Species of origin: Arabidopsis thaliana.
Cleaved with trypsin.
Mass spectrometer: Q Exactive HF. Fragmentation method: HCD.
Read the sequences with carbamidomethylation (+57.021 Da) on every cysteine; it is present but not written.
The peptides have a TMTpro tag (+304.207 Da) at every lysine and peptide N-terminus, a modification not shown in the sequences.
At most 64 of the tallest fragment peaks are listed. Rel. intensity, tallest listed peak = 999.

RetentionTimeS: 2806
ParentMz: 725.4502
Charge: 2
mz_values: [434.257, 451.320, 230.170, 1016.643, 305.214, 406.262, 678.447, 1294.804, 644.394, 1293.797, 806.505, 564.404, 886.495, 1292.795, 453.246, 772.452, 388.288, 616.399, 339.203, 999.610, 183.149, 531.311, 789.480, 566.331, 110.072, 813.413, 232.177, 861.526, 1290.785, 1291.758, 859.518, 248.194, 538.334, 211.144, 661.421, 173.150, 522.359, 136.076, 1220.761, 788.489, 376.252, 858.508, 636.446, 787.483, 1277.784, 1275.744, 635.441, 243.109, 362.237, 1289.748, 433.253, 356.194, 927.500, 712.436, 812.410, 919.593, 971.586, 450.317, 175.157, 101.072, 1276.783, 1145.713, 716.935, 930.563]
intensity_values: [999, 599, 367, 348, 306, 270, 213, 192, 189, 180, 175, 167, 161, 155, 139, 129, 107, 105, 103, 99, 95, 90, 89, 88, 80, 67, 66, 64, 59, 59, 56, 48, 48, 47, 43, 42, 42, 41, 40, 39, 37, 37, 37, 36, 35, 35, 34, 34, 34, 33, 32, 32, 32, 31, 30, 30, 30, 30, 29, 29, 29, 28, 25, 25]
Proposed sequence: EPIQNIK, probability 0.99
Formula: C53[13C]14H114N12[15N]4O18; Calculated mass: 1448.8848 Da; Intensity explained: 66%; Bonds covered: 6 of 6; Observed mass: 1448.886 Da; Order not fixed by the main ion series: none
Marked peaks:
m/z 101.072: immonium Q
m/z 183.149: internal-PI-CO
m/z 211.144: internal-PI
m/z 243.109: internal-QN
m/z 305.214: cleaved tag
m/z 339.203: internal-PIQ
m/z 356.194: internal-IQN
m/z 406.262: a1
m/z 434.257: b1
m/z 451.320: y1
m/z 453.246: internal-PIQN
m/z 531.311: b2
m/z 564.404: y2
m/z 566.331: internal-PIQNI
m/z 616.399: a3
m/z 644.394: b3
m/z 661.421: y3-NH3
m/z 678.447: y3
m/z 716.935: prec-NH3²⁺
m/z 772.452: b4
m/z 789.480: y4-NH3
m/z 806.505: y4
m/z 886.495: b5
m/z 919.593: y5
m/z 999.610: y6-NH3
m/z 1016.643: y6